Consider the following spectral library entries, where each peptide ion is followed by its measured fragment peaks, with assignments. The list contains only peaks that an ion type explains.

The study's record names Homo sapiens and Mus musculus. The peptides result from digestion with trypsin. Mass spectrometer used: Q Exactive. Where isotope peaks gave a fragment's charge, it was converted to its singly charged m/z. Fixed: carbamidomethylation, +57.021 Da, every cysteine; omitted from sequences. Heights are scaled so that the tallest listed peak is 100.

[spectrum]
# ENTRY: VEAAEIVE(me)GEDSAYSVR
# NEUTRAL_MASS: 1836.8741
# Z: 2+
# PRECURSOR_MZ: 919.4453
       m/e  rel. int.        ion
   136.076          5      imm Y
   143.081          7    int(AA)
   158.093          3     y1-NH3
   175.119         20         y1
   185.165          3 int(IV-CO)
   201.087         16    int(EA)
   201.123         14         a2
   213.160          3    int(IV)
   215.139          4 int(EI-CO)
   229.118         30         b2
   243.134          7    int(EI)
   254.114          3 int(EAA-H2O)
   272.124         23   int(EAA)
   274.187          7         y2
   300.156         39         b3
   314.171         12   int(AEI)
   361.219         11         y3
   371.192         15         b4
   385.208         13  int(AAEI)
   401.166         16  int(EAAE)
   413.238          5  int(AEIV)
   429.198          5 int(VE(me)GE)
   472.242          3         a5
   482.226          5     b5-H2O
   500.236         23         b5
   524.281          6         y4
   585.324          6         a6
   595.317          8         y5
   613.318         21         b6
   682.352         95         y6
   712.388          6         b7
   779.368          3     y7-H2O
   797.378         42         y7
   926.420         13         y8
   983.443         87         y9
  1108.484          7    y10-H2O
  1126.501         75        y10
  1225.569        100        y11
  1338.649         43        y12
  1467.693         16        y13
  1538.728          4        y14
Chance of being right: 90%

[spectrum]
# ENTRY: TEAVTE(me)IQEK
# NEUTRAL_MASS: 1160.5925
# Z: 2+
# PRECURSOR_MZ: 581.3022
       m/e  rel. int.        ion
    84.045         21  imm E-H2O
    84.081         19  imm K-NH3
    86.097         49    imm L/I
   101.071         11      imm Q
   102.055         17      imm E
   129.102         25     y1-H2O
   130.087         19     y1-NH3
   143.118         16 int(AV-CO)
   147.113         24         y1
   171.113          9    int(AV)
   173.092          9 int(EA-CO)
   201.087         17    int(EA)
   201.124          8    int(VT)
   203.103         98         a2
   213.087          8     b2-H2O
   231.098        100         b2
   242.150          9    int(IQ)
   245.113         16 int(TE(me))
   258.108         13    int(QE)
   258.145         18     y2-H2O
   276.156         10         y2
   282.145         25 int(EAV-H2O)
   300.156          9   int(EAV)
   302.135         54         b3
   386.203         16     y3-H2O
   387.187         16     y3-NH3
   404.214         18         y3
   415.218          8 int(AVTE(me))
   517.298         18         y4
   660.356         18         y5
   761.403         60         y6
   860.473         25         y7
   931.510         46         y8
Chance of being right: 90%